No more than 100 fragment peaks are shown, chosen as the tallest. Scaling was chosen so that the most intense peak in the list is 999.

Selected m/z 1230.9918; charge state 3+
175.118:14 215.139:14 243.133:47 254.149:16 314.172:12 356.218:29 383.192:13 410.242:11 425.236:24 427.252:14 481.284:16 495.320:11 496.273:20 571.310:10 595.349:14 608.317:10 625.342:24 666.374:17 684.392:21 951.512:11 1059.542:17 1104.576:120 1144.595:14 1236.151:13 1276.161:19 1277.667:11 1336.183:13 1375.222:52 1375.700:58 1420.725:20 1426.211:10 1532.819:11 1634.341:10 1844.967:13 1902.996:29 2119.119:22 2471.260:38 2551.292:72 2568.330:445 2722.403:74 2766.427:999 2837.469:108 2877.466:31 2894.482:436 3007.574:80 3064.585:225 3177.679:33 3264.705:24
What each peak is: {"175.118": "y1 +R", "625.342": "y6", "1104.576": "y11", "1844.967": "y17", "2471.260": "y24", "1236.151": "y24^2+", "2568.330": "y25 +P", "2766.427": "y27 +PT", "2837.469": "y28 +A", "2894.482": "y29 +G", "3007.574": "y30 +L", "3064.585": "y31 +G", "3177.679": "y32 +L", "3264.705": "y33 +S", "243.133": "b2 +LE", "356.218": "b3 +L", "427.252": "b4 +A", "684.392": "b7 +SLG", "608.317": "y6-NH3", "2551.292": "y25-NH3", "1276.161": "y25-NH3^2+", "2877.466": "y29-NH3", "496.273": "b5-H2O", "666.374": "b7-H2O", "215.139": "a2", "314.172": "internal-ELA", "383.192": "internal-TPPS"}
Rank 1: LELASLGLGAPTPPSGLSQGPTSWLRPPPTSPGPQAR [good]
Elemental formula: C165H264N46O50
Calculated monoisotopic mass: 3689.9529 Da
Precursor error: +0.2 ppm
Intensity explained: 86%
Order taken from the database: L1-E2, P11-T12, P14-G20, P21-R26, P27-S31, P32-A36

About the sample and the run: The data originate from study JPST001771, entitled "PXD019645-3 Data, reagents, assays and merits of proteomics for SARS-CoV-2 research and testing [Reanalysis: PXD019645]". Experimental condition: material: cells. Digestion: trypsin. The instrument was Orbitrap Fusion Lumos.